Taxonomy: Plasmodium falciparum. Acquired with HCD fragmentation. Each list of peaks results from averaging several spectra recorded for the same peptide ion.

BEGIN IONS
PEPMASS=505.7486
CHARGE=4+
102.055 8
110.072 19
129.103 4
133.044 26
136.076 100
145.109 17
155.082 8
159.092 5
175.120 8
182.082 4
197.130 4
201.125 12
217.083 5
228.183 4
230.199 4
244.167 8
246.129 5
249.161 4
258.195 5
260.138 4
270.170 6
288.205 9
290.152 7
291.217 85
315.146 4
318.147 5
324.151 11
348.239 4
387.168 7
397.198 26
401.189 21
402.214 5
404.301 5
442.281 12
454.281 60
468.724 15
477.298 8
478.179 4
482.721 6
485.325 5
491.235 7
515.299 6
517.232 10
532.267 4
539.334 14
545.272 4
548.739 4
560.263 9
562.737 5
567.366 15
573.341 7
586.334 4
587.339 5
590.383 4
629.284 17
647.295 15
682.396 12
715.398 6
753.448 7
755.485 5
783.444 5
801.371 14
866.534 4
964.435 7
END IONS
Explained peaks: imm H = 110.072, imm C(cam) = 133.044, imm Y = 136.076, whole tag = 145.109, internal PG = 155.082, internal TD = 217.083, b(1) = 260.138, y(1) = 291.217, b(4)-H2O++ = 315.146, internal PGY = 318.147, b(4)++ = 324.151, b(2) = 397.198, b(6)++ = 401.189, y(2) = 454.281, internal PGYC[Carbamidomethyl] = 478.179, b(7)++ = 482.721, a(3) = 532.267, b(3) = 560.263, b(8)++ = 562.737, y(3) = 567.366, b(4)-H2O = 629.284, b(4) = 647.295, y(4) = 682.396, y(5) = 783.444, b(6) = 801.371, b(7) = 964.435
Peptide call: [iTRAQ4plex]-DHYSPGYC[Carbamidomethyl]LTDLYK[iTRAQ4plex]
Probability: 99%
Explained intensity: 67%; From protein: Serine-repeat antigen protein 6 (SERA6, Q9TY96); Taxon: Plasmodium falciparum